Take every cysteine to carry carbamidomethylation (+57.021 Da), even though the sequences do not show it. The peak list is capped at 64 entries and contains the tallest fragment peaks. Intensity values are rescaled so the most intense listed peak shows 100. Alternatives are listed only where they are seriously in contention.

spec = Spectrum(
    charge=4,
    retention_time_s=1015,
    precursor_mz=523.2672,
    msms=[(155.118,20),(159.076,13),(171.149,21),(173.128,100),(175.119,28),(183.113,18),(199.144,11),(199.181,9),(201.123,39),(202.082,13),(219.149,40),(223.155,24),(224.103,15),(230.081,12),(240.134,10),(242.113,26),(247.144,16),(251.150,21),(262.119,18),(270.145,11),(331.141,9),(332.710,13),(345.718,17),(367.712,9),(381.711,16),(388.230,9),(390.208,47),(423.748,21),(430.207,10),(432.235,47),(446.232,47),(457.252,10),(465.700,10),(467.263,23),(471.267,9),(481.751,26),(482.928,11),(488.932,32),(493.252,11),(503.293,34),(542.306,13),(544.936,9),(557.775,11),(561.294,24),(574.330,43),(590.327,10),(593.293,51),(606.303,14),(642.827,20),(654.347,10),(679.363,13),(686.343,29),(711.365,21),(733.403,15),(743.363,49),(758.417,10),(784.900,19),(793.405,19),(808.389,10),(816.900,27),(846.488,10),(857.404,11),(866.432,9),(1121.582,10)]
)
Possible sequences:
1. ASTVVFNSVAEKNHAM(ox)VNR 99%
Modified residues: oxidation on M16; Elemental formula: C88H144N28O29S; Calculated mass: 2089.0375 Da; Share of listed intensity explained: 33%; Bond coverage: 13 of 18; Protein: Cystathionine beta-lyase (metC, B6EKF6); Measured neutral mass: 2089.040 Da; Residues the ladder does not order: A1-S2, T3-V4, F6-N7, A15-M16, V17-N18
Annotation: 175.12 [y1] | 388.23 [y3] | 606.30 [y5] | 743.36 [y6] | 857.40 [y7] | 493.25 [y8^2+] | 557.78 [y9^2+] | 593.29 [y10^2+] | 642.83 [y11^2+] | 686.34 [y12^2+] | 816.90 [y14^2+] | 544.94 [y14^3+] | 866.43 [y15^2+] | 159.08 [b2] | 471.27 [y4-CH4SO] | 542.31 [y5-CH4SO] | 679.36 [y6-CH4SO] | 793.41 [y7-CH4SO] | 1121.58 [y10-CH4SO] | 561.29 [y10-CH4SO^2+] | 654.35 [y12-CH4SO^2+] | 784.90 [y14-CH4SO^2+] | 808.39 [y14-NH3^2+] | 242.11 [b3-H2O]

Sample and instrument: Sample species: Aliivibrio salmonicida LFI1238. Conditions of this sample: strain: LFI1238; medium: minimal medium with 1% beta-chitin as sole carbon source; time: mid-exponential phase. Digestion protease: trypsin. Recorded with HCD fragmentation (instrument: Q Exactive).